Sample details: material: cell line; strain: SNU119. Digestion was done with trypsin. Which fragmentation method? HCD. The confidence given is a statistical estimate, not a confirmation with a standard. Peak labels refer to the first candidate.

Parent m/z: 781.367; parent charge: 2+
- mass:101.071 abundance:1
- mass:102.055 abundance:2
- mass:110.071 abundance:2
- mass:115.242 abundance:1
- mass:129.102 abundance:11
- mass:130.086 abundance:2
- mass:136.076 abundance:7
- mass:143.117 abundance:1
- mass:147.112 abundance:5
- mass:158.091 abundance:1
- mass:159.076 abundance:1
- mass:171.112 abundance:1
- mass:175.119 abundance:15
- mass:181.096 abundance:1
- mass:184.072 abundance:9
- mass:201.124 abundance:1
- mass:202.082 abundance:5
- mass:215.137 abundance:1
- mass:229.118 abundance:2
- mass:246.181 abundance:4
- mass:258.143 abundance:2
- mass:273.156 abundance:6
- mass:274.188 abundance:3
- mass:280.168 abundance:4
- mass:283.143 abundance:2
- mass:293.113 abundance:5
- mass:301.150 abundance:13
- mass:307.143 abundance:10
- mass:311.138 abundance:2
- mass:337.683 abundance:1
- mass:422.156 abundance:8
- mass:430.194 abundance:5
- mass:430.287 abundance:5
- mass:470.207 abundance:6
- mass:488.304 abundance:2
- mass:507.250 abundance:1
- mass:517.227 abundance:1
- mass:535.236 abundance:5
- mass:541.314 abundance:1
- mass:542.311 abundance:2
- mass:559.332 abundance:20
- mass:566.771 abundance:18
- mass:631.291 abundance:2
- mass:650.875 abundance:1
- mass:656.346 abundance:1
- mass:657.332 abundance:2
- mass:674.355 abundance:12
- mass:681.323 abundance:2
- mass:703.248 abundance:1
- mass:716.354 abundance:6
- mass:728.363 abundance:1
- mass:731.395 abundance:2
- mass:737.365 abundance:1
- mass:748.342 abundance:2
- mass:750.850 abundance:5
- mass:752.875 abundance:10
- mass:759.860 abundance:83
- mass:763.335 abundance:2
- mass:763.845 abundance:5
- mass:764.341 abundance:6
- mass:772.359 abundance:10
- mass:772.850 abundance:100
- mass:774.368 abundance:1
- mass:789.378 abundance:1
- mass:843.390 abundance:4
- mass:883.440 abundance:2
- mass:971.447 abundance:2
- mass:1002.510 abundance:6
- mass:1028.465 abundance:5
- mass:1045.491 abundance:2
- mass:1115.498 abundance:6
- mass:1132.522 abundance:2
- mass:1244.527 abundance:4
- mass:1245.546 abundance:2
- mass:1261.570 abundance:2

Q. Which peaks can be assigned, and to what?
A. 175.119 (y1), 274.188 (y2), 430.287 (y3), 559.332 (y4), 674.355 (y5), 789.378 (y6), 1045.491 (y9), 1132.522 (y10), 566.771 (y10++), 1261.570 (y11), 631.291 (y11++), 716.354 (y13++), 202.082 (b2), 301.150 (b3), 430.194 (b4), 517.227 (b5), 158.091 (y1-NH3), 541.314 (y4-H2O), 542.311 (y4-NH3), 656.346 (y5-H2O), 657.332 (y5-NH3), 843.390 (y7-NH3), 971.447 (y8-NH3), 1028.465 (y9-NH3), 1115.498 (y10-NH3), 1244.527 (y11-NH3), 184.072 (b2-H2O), 283.143 (b3-H2O), 273.156 (a3), 772.359 (p-H2O++), 772.850 (p-NH3++), 143.117 (int AV-CO), 171.112 (int AV), 201.124 (int VE-CO), 229.118 (int VE), 101.071 (imm. Q), 102.055 (imm. E)

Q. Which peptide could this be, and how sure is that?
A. [Carbamyl]-SAVESGQADDERVR (very strong, 99%)

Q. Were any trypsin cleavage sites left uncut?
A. Missed cleavages: 1; C-terminal to R12.

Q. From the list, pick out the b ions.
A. b2, b3, b4 and b5.

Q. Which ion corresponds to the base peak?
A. For m/z 772.850, the assignment is p-NH3++: the whole peptide after loss of ammonia.